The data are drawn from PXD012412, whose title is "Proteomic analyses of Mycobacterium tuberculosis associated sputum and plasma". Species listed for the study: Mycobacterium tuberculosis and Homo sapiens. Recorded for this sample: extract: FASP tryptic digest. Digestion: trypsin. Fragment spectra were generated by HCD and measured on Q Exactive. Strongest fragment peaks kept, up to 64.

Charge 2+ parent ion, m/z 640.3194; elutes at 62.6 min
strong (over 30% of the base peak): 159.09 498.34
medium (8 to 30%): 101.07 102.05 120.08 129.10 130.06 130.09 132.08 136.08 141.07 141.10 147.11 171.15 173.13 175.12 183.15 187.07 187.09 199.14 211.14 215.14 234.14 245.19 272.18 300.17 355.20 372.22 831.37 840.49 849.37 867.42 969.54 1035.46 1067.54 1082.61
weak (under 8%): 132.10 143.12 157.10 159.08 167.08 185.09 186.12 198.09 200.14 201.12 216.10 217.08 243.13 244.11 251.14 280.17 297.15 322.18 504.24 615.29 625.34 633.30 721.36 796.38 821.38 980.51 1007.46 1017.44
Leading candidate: [Carbamidomethyl]-KTC[Carbamidomethyl]SVSEWII
Assignment confidence: unlikely
Not ruled out: K[Carbamidomethyl]TC[Carbamidomethyl]SVSEWII - unlikely
Localization is not certain.
Measured neutral mass: 1278.624 Da
Fragment annotation (first sequence): 159.09 imm(W); 849.37 b7; 831.37 b7-H2O; 1035.46 b8; 102.05 imm(E); 245.19 y2; 1007.46 a8; 132.10 y1; 186.12 b1; 615.29 b5-H2O; 821.38 a7; 633.30 b5; 1017.44 b8-H2O